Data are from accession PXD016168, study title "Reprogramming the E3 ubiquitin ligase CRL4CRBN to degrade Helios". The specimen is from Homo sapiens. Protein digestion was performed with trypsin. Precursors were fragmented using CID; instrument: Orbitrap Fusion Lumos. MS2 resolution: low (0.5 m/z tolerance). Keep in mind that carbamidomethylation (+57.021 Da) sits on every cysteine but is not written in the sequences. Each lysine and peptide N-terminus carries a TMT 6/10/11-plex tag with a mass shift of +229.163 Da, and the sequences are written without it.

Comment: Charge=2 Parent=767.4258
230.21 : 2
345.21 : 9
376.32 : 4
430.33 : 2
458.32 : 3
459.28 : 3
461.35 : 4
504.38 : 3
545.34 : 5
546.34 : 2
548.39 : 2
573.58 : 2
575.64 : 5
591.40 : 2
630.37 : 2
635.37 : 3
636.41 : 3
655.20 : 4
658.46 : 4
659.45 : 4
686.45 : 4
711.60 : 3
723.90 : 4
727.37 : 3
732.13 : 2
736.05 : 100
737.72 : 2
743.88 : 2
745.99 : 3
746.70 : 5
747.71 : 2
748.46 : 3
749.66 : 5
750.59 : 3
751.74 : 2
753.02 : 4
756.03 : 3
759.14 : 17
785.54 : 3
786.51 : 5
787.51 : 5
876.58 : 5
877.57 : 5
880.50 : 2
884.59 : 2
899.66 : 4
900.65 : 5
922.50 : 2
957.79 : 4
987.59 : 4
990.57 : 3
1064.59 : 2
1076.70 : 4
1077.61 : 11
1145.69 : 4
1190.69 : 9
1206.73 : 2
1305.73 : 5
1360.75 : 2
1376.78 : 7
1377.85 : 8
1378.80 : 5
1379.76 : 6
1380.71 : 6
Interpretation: DISIQLSSAQSR 90%
Formula: C61[13C]4H113N18[15N]O23
Monoisotopic mass: 1532.8361 Da
Explained intensity: 16%
Bonds covered: 8 of 11
Protein match: Centrosomal protein CEP57L1 (CEP57L1, Q8IYX8)
Location: 114-125
Precursor neutral mass: 1532.837 Da
Fragment ions: b1 (345.21), b3 (545.34), b5 (786.51), y8 (876.58), b6 (899.66), b4 (658.46), y10 (1076.70), y4 (461.35), y6 (635.37), y7 (748.46), b2 (458.32), a4 (630.37), a2 (430.33), b3 isotope (546.34), y5 (548.39)